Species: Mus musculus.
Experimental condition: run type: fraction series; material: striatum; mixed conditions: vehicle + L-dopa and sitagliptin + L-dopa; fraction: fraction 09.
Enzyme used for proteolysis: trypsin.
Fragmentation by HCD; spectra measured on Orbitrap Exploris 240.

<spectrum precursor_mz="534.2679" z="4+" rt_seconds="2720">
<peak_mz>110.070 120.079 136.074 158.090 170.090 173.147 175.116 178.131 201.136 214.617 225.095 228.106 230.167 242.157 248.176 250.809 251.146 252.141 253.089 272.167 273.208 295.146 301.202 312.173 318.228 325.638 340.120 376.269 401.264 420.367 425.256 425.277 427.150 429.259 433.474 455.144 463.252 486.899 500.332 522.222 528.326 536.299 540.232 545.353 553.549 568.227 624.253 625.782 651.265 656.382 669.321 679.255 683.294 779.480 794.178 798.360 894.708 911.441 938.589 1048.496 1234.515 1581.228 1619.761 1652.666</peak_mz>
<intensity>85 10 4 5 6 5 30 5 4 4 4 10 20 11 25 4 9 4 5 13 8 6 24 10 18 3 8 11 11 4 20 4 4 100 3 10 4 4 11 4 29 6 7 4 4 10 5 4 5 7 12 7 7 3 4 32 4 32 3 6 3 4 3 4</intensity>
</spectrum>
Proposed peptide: (tmt)-AQVQLDSDHLEEDIHR - 0.99
Theoretical neutral mass: 2133.0653 Da | Precursor error: -10.7 ppm | Backbone bonds with an ion: 13 of 15 | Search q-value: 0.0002 | Protein match: Neurofilament medium polypeptide (Nefm, P08553) | Protein positions: 167-182 | Protein's organism: Mus musculus | Neutral mass: 2133.042 Da
Assigned peaks:
m/z 110.070: H immonium
m/z 158.090: y1-NH3+
m/z 175.116: y1+
m/z 225.095: int(DH-CO)
m/z 230.167: intact tag
m/z 251.146: int(HL)
m/z 253.089: int(DH)
m/z 273.208: a1+
m/z 295.146: y2-NH3+
m/z 301.202: b1+
m/z 312.173: y2+
m/z 340.120: int(SDH)
m/z 401.264: a2+
m/z 425.256: y3+
m/z 429.259: b2+
m/z 455.144: int(DSDH)
m/z 500.332: a3+
m/z 528.326: b3+
m/z 625.782: y10++
m/z 656.382: b4+
m/z 669.321: y5+
m/z 683.294: y11++
m/z 798.360: y6+
m/z 911.441: y7+
m/z 1048.496: y8+